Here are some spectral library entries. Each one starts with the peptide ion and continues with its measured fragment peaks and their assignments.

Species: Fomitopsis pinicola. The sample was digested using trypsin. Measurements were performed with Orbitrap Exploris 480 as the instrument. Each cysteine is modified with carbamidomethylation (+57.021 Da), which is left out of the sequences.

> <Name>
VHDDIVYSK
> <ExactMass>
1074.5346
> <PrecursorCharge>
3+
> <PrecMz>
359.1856
peak_mz|Int.|Ion
120.08|79|
129.10|688|y1-H2O
130.09|147|y1-NH3
132.08|51|
136.07|80|imm Y
143.08|100|
147.11|407|y1
158.09|90|
159.09|172|
166.06|63|
170.06|274|
171.15|51|
173.13|160|
175.12|320|
183.11|72|
185.16|98|
187.14|56|
189.93|54|
201.10|64|
201.12|1000|
213.10|70|
216.13|72|y2-H2O
226.55|392|
229.12|198|
230.13|46|
234.14|217|y2
237.13|155|b2
242.18|112|
244.16|105|
246.16|250|
264.89|47|
265.90|110|
275.21|232|
276.21|56|
282.90|58|
282.93|47|
283.92|129|
300.72|54|
341.02|399|
341.88|50|
344.98|80|
345.18|68|
349.72|58|
361.02|102|
361.18|102|
368.12|47|
388.29|189|
397.21|152|y3
403.23|92|
416.26|88|
459.26|143|
467.19|181|b4
476.27|79|
480.72|71|
487.36|379|
515.32|116|
516.31|129|
530.30|327|
552.28|105|a5
576.31|139|
580.27|108|b5
604.32|52|
605.31|70|
616.38|94|
Reliability: 99%

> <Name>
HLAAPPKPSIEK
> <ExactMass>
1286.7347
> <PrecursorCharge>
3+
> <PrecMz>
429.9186
peak_mz|Int.|Ion
120.08|18|
129.10|113|y1-H2O
130.09|42|y1-NH3
136.08|63|
147.11|54|y1
149.04|150|
150.05|18|
157.13|20|
158.96|37|
167.06|145|
168.06|20|
175.12|23|
185.09|20|
185.13|19|
200.64|30|
208.95|62|
210.95|23|
223.16|54|a2
225.04|52|
226.15|53|
226.54|61|
226.57|33|
245.64|22|b5(2+)
247.11|22|
251.15|60|b2
258.15|21|y2-H2O
265.12|20|
272.17|23|
276.16|27|y2
280.17|16|int(PSI-H2O)
287.17|42|y5(2+)
288.20|63|
298.18|18|int(PSI)
306.65|49|
322.19|23|b3
323.21|52|int(PPK)
324.99|23|
339.69|16|
341.02|220|
343.00|34|
344.98|21|
359.03|1000|
361.03|94|
393.22|234|b4
399.22|12|
400.27|53|
406.69|27|
415.03|14|
418.21|12|
427.22|35|int(PSIE)
448.27|24|y8(2+)
463.23|14|
475.22|29|
476.27|19|y4
490.28|26|b5
498.75|19|
534.27|50|
571.35|27|
573.32|131|y5
612.28|24|
629.32|20|
760.32|12|
798.47|27|y7
812.37|15|
Reliability: 99%